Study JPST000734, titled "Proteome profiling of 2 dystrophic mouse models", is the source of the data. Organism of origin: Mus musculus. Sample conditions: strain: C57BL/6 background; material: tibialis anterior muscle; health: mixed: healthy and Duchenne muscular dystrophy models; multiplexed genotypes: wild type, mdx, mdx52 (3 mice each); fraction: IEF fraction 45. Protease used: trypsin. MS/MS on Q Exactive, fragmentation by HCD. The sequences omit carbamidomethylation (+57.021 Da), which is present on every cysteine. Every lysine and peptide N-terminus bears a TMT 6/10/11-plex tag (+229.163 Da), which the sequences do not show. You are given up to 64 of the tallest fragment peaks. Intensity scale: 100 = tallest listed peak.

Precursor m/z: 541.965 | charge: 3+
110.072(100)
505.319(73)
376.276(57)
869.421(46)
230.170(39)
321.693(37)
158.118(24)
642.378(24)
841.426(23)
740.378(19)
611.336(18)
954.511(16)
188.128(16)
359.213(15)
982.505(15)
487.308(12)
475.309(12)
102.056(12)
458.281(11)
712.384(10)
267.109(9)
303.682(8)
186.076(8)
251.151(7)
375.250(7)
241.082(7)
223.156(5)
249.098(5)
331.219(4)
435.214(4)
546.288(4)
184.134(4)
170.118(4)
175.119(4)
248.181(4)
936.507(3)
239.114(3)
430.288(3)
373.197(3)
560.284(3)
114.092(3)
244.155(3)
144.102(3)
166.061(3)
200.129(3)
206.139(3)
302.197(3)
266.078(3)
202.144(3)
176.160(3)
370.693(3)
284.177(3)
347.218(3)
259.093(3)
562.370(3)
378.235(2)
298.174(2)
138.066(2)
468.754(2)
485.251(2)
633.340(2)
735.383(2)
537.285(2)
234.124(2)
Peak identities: 376.28 [y1 +K] | 505.32 [y2 +E] | 642.38 [y3 +H] | 321.69 [y3 2+] | 378.24 [y4 2+ +L] | 633.34 [y8 2+] | 359.21 [b1 +E] | 458.28 [b2 +V] | 611.34 [b3 +H[Oxidation]] | 740.38 [b4 +E] | 370.69 [b4 2+] | 869.42 [b5 +E] | 435.21 [b5 2+] | 982.51 [b6 +L] | 560.28 [b7 2+ +H] | 487.31 [y2-H2O] | 244.16 [y2-H2O 2+] | 331.22 [a1] | 430.29 [a2] | 712.38 [a4] | 841.43 [a5] | 954.51 [a6] | 223.16 [internal-LH-CO] | 239.11 [internal-HE-CO] | 241.08 [internal-EE-H2O] | 249.10 [internal-HE-H2O] | 251.15 [internal-LH] | 259.09 [internal-EE] | 267.11 [internal-HE] | 102.06 [imm. E] | 110.07 [imm. H] | 230.17 [tag ion]
Best hit: EVH[Oxidation]EELHEK [0.75]
Precursor neutral mass: 1622.873 Da